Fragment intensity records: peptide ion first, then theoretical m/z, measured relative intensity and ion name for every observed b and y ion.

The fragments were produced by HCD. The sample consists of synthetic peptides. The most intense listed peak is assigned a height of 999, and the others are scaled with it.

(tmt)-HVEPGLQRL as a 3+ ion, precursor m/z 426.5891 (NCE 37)
184.1182 90 b(1)^2+
233.6524 20 b(2)^2+
288.2030 30 y(2)
298.1737 40 b(3)^2+
342.2136 90 y(6)^2+
346.7001 10 b(4)^2+
367.2291 999 b(1)
416.2616 100 y(3)
466.2975 240 b(2)
529.3456 60 y(4)
586.3671 300 y(5)
595.3401 110 b(3)
683.4199 310 y(6)

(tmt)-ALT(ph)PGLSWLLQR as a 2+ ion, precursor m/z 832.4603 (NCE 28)
175.1190 90 y(1)
301.2073 170 b(1)
303.1775 30 y(2)
414.2914 160 b(2)
416.2616 40 y(3)
529.3456 30 y(4)
595.3054 180 b(3)
715.4250 40 y(5)
749.3796 30 b(5)
802.4570 60 y(6)
862.4637 40 b(6)
1069.6152 999 y(9)
1248.6591 20 b(9)

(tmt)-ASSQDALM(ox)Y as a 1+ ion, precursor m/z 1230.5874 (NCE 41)
301.2073 230 b(1)
388.2393 180 b(2)
475.2714 130 b(3)
603.3300 100 b(4)
718.3569 999 b(5)
789.3940 200 b(6)
902.4781 40 b(7)

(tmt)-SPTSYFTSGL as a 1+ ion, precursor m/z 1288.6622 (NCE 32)
132.1019 20 y(1)
317.2022 919 b(1)
377.2031 30 y(4)
515.3027 350 b(3)
602.3347 819 b(4)
765.3980 999 b(5)
912.4664 819 b(6)
972.4673 200 y(9)
1013.5141 539 b(7)
1100.5461 260 b(8)
1157.5676 200 b(9)

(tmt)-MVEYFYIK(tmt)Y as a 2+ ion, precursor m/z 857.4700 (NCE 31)
361.2107 529 b(1)
460.2791 350 b(2)
539.3391 500 y(2)
589.3217 480 b(3)
652.4232 230 y(3)
752.3850 360 b(4)
766.9330 999 b(8)^2+
815.4865 440 y(4)
899.4534 300 b(5)
962.5549 240 y(5)
1062.5167 230 b(6)
1125.6182 270 y(6)
1175.6008 170 b(7)
1254.6608 130 y(7)
1353.7292 150 y(8)

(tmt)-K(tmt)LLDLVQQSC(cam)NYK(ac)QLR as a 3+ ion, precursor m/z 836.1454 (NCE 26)
175.1190 130 y(1)
288.2030 80 y(2)
350.7597 30 b(2)^2+
407.3018 110 b(3)^2+
416.2616 100 y(3)
464.8152 999 b(4)^2+
512.2557 30 y(7)^2+
521.3572 529 b(5)^2+
555.7717 20 y(8)^2+
570.8915 849 b(6)^2+
586.3671 120 y(4)
619.8010 30 y(9)^2+
634.9208 739 b(7)^2+
683.8303 80 y(10)^2+
698.9500 519 b(8)^2+
742.4661 210 b(9)^2+
749.4304 80 y(5)
822.4814 80 b(10)^2+
863.4734 130 y(6)
879.5029 110 b(11)^2+
928.6232 80 b(4)
961.0345 90 b(12)^2+
1023.5040 180 y(7)
1041.7073 90 b(5)
1046.0873 50 b(13)^2+
1110.1166 70 b(14)^2+
1110.5360 390 y(8)
1140.7756 180 b(6)
1166.6586 70 b(15)^2+
1238.5946 250 y(9)
1268.8342 50 b(7)
1366.6532 230 y(10)
1465.7217 30 y(11)
1578.8057 80 y(12)

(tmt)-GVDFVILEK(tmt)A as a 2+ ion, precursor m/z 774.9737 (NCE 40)
287.1917 240 b(1)
386.2601 170 b(2)
447.3128 310 y(2)
501.2870 999 b(3)
576.3555 170 y(3)
648.3555 460 b(4)
689.4395 260 y(4)
730.4499 40 b(9)^2+
747.4238 559 b(5)
802.5236 190 y(5)
860.5079 360 b(6)
901.5920 80 y(6)
973.5920 130 b(7)
1048.6604 100 y(7)
1102.6345 80 b(8)
1163.6874 40 y(8)

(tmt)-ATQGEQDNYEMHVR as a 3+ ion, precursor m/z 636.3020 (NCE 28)
175.1190 387 y(1)
206.1268 112 y(3)^2+
271.6470 153 y(4)^2+
274.1874 245 y(2)
402.2550 163 b(2)
411.2463 398 y(3)
417.7000 296 y(6)^2+
474.7214 265 y(7)^2+
530.3136 632 b(3)
532.2349 143 y(8)^2+
542.2867 550 y(4)
587.3350 571 b(4)
596.2642 173 y(9)^2+
671.3293 877 y(5)
716.3776 999 b(5)
817.3593 163 b(12)^2+
834.3927 540 y(6)
844.4362 122 b(6)
948.4356 377 y(7)
959.4631 296 b(7)
1063.4625 438 y(8)
1073.5061 224 b(8)

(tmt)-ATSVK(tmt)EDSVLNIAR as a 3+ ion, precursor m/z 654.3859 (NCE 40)
175.1190 999 y(1)
246.1561 70 y(2)
301.2073 200 b(1)
359.2401 50 y(3)
402.2550 90 b(2)
473.3103 100 b(5)^2+
489.2870 140 b(3)
537.8316 60 b(6)^2+
586.3671 100 y(5)
588.3555 130 b(4)
595.3451 460 b(7)^2+
638.8611 350 b(8)^2+
685.4355 110 y(6)
687.4011 60 y(10)^2+
688.3953 350 b(9)^2+
736.9354 30 y(11)^2+
744.9373 180 b(10)^2+
772.4676 529 y(7)
780.4514 70 y(12)^2+
801.9588 310 b(11)^2+
830.9752 90 y(13)^2+
887.4945 140 y(8)
894.0194 110 b(13)^2+
1016.5371 100 y(9)
1189.6829 20 b(7)
1276.7148 10 b(8)
1373.7950 30 y(10)
1375.7833 10 b(9)
1559.8954 20 y(12)

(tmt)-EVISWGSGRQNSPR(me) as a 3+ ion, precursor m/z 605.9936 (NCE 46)
189.1346 559 y(1)
286.1874 220 y(2)
308.1641 150 y(5)^2+
359.2128 929 b(1)
373.2194 80 y(3)
414.7254 20 y(7)^2+
458.2812 999 b(2)
486.7521 20 y(9)^2+
487.2623 150 y(4)
571.3653 490 b(3)
579.7917 40 y(10)^2+
601.3300 40 b(9)^2+
615.3209 150 y(5)
623.3078 70 y(11)^2+
658.3973 420 b(4)
665.3593 20 b(10)^2+
679.8499 40 y(12)^2+
722.3807 60 b(11)^2+
729.3840 100 y(13)^2+
814.4232 20 b(13)^2+
901.4981 40 b(6)
972.4969 20 y(9)

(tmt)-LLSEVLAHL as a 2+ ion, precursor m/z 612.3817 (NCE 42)
269.1608 999 y(2)
340.1979 120 y(3)
341.2001 10 y(6)^2+
343.2543 440 b(1)
453.2820 20 y(4)
456.3383 250 b(2)
543.3704 180 b(3)
672.4130 989 b(4)
771.4814 699 b(5)
884.5654 290 b(6)
955.6025 90 b(7)